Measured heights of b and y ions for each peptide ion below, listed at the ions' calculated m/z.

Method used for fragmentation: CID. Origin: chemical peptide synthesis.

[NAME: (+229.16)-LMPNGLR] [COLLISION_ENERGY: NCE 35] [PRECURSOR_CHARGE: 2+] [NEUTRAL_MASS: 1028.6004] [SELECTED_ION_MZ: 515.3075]
mz	intensity (%)	Annotation
175.1190	36	y1
230.1373	48	y4^2+
288.2030	1	y2
343.2543	67	b1
344.1840	12	y6^2+
345.2245	7	y3
459.2674	6	y4
474.2948	100	b2
556.3202	64	y5
571.3475	2	b3
685.3904	24	b4
687.3607	74	y6
742.4119	57	b5
855.4960	61	b6

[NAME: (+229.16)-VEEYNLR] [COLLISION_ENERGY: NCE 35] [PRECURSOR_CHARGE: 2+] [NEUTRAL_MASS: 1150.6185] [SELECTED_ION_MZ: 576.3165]
mz	intensity (%)	Annotation
175.1190	16	y1
288.2030	16	y2
329.2386	28	b1
402.2459	3	y3
458.2812	59	b2
565.3093	66	y4
587.3238	79	b3
694.3519	45	y5
750.3871	39	b4
823.3945	50	y6
864.4301	100	b5
977.5141	64	b6

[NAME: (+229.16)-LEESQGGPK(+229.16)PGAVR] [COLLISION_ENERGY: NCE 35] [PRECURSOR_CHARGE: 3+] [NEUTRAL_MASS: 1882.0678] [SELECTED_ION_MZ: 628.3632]
mz	intensity (%)	Annotation
274.1874	2	y2
343.2543	9	b1
345.2245	2	y3
402.2459	2	y4
428.7820	3	y6^2+
472.2969	22	b2
477.3083	17	y7^2+
499.2987	37	y5
505.8191	15	y8^2+
534.3298	17	y9^2+
598.3591	9	y10^2+
601.3395	44	b3
641.8751	61	y11^2+
688.3715	9	b4
692.8954	100	b9^2+
706.3964	43	y12^2+
741.4219	1	b10^2+
769.9326	9	b11^2+
770.9177	27	y13^2+
805.4511	49	b12^2+
816.4301	10	b5
854.9854	54	b13^2+
856.5566	13	y6
873.4515	8	b6
930.4730	9	b7
953.6094	4	y7
1010.6309	4	y8
1067.6523	5	y9
1282.7429	2	y11
1384.7837	1	b9

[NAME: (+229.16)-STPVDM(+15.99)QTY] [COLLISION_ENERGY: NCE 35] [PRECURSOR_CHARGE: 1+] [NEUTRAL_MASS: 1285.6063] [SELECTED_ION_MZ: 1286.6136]
mz	intensity (%)	Annotation
418.2499	6	b2
614.3711	10	b4
729.3980	100	b5
869.3710	15	y7
876.4334	5	b6
970.4186	6	y8
1004.4920	10	b7
1105.5397	14	b8

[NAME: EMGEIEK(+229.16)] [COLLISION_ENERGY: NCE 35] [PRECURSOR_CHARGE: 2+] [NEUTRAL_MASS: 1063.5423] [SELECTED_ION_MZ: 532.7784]
mz	intensity (%)	Annotation
261.0904	2	b2
318.1118	1	b3
376.2757	47	y1
402.7369	2	y5^2+
447.1544	8	b4
468.2571	100	y6^2+
505.3183	88	y2
560.2385	11	b5
618.4024	55	y3
689.2811	5	b6
747.4450	2	y4
804.4664	13	y5

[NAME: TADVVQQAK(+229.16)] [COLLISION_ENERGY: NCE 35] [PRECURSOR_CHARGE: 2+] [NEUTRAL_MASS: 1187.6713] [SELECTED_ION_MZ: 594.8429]
mz	intensity (%)	Annotation
173.0921	2	b2
288.1190	27	b3
352.2186	7	y4^2+
376.2757	92	y1
387.1874	28	b4
401.7528	6	y5^2+
447.3128	100	y2
451.2870	8	y6^2+
486.2558	51	b5
508.8005	24	y7^2+
544.3191	6	y8^2+
575.3714	70	y3
614.3144	18	b6
703.4300	97	y4
742.3730	36	b7
802.4984	49	y5
813.4101	36	b8
901.5668	8	y6
1016.5938	4	y7

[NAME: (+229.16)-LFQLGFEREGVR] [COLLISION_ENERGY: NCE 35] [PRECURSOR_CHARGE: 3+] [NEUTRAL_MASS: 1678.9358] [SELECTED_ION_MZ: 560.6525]
mz	intensity (%)	Annotation
175.1190	13	y1
274.1874	1	y2
308.6799	36	y5^2+
331.2088	30	y3
343.2543	13	b1
373.2012	2	y6^2+
446.7354	3	y7^2+
460.2514	15	y4
475.2462	7	y8^2+
490.3227	15	b2
531.7881	4	y9^2+
595.8174	2	y10^2+
610.8531	10	b8^2+
616.3525	2	y5
618.3813	39	b3
669.3517	30	y11^2+
675.3744	51	b9^2+
703.8851	41	b10^2+
731.4653	12	b4
745.3951	2	y6
753.4193	100	b11^2+
788.4868	18	b5
935.5552	5	b6
949.4850	2	y8
1064.5978	11	b7
1406.7629	1	b10

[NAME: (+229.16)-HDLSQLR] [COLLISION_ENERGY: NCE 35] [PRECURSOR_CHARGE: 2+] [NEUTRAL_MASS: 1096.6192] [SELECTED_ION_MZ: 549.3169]
mz	intensity (%)	Annotation
175.1190	14	y1
288.2030	2	y2
308.6925	2	y5^2+
341.6897	3	b4^2+
366.2060	2	y6^2+
367.2291	12	b1
405.7190	12	b5^2+
416.2616	4	y3
462.2610	7	b6^2+
482.2561	100	b2
503.2936	9	y4
595.3401	14	b3
616.3777	97	y5
682.3721	7	b4
731.4046	26	y6
810.4307	18	b5
923.5148	19	b6

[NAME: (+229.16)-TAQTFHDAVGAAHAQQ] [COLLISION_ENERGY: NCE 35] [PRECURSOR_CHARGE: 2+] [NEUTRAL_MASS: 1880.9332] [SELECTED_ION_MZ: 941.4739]
mz	intensity (%)	Annotation
331.2179	2	b1
402.2550	2	b2
483.2310	10	y4
484.2332	1	y10^2+
530.3136	6	b3
551.2800	7	b8^2+
554.2681	7	y5
600.8141	12	b9^2+
625.3052	2	y6
629.3249	13	b10^2+
631.3613	4	b4
664.8434	24	b11^2+
682.3267	21	y7
700.3620	30	b12^2+
768.8915	57	b13^2+
776.3686	6	y15^2+
778.4297	12	b5
781.3951	9	y8
804.4100	66	b14^2+
852.4323	26	y9
868.4393	100	b15^2+
915.4886	12	b6
967.4592	7	y10
1030.5155	43	b7
1101.5526	13	b8
1104.5181	9	y11
1200.6211	35	b9
1251.5865	2	y12
1257.6425	7	b10
1328.6797	25	b11
1352.6342	3	y13
1399.7168	28	b12
1536.7756	2	b13
1551.7299	2	y15
1607.8127	1	b14

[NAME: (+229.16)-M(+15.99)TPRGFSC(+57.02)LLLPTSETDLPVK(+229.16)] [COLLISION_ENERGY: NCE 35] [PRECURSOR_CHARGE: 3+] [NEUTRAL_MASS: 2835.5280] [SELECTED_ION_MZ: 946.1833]
mz	intensity (%)	Annotation
376.2757	22	y1
475.3441	4	y2
572.3969	96	y3
591.7835	4	b8^2+
648.3255	15	b9^2+
658.3690	22	y10^2+
685.4810	67	y4
704.8676	70	b10^2+
714.9110	4	y11^2+
761.4096	100	b11^2+
800.5079	15	y5
809.9360	4	b12^2+
827.9951	7	y13^2+
860.4598	11	b13^2+
901.5556	26	y6
903.9758	11	b14^2+
968.4971	19	b15^2+
1019.0209	15	b16^2+
1030.5981	7	y7
1076.5344	81	b17^2+
1117.6302	11	y8
1133.0764	85	b18^2+
1180.1483	7	y19^2+
1218.6779	7	y9
1231.1371	11	b20^2+
1315.7307	93	y10
1408.7279	11	b10
1428.8147	11	y11
1521.8119	33	b11

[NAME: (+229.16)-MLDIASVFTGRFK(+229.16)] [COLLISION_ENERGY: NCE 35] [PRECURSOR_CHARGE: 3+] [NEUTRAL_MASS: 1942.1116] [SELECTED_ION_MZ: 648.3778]
mz	intensity (%)	Annotation
340.2263	2	y3^2+
361.2107	9	b1
368.7370	3	y4^2+
376.2757	18	y1
419.2608	2	y5^2+
474.2948	10	b2
492.7950	6	y6^2+
523.3442	20	y2
542.3292	4	y7^2+
585.8453	8	y8^2+
589.3217	52	b3
621.3638	19	y9^2+
677.9059	100	y10^2+
679.4453	7	y3
702.4058	12	b4
710.8947	17	b11^2+
735.4193	22	y11^2+
736.4667	12	y4
773.4429	9	b5
784.4288	6	b12^2+
791.9614	32	y12^2+
837.5144	4	y5
860.4749	11	b6
959.5433	7	b7
984.5828	7	y6
1083.6512	1	y7
1106.6117	3	b8
1170.6832	2	y8
1241.7203	3	y9

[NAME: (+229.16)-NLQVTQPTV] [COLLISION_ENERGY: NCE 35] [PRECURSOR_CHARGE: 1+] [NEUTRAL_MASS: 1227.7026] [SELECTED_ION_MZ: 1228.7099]
mz	intensity (%)	Annotation
457.2972	5	b2
585.3558	20	b3
684.4242	25	b4
785.4719	19	b5
885.5040	9	y8
913.5305	100	b6
1010.5832	2	b7
1111.6309	9	b8

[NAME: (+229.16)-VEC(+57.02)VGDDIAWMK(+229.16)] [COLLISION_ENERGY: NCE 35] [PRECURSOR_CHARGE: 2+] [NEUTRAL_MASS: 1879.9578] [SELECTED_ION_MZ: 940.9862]
mz	intensity (%)	Annotation
329.2386	14	b1
376.2757	35	y1
458.2812	31	b2
507.3162	41	y2
618.3119	33	b3
693.3955	49	y3
712.3492	1	y10^2+
717.3802	28	b4
764.4327	37	y4
774.4017	11	b5
776.8705	5	y11^2+
877.5167	94	y5
889.4287	100	b6
992.5436	77	y6
1004.4556	100	b7
1107.5706	10	y7
1117.5397	26	b8
1164.5920	49	y8
1188.5768	42	b9
1263.6605	11	y9
1374.6561	22	b10
1423.6912	16	y10
1505.6967	15	b11
1552.7338	19	y11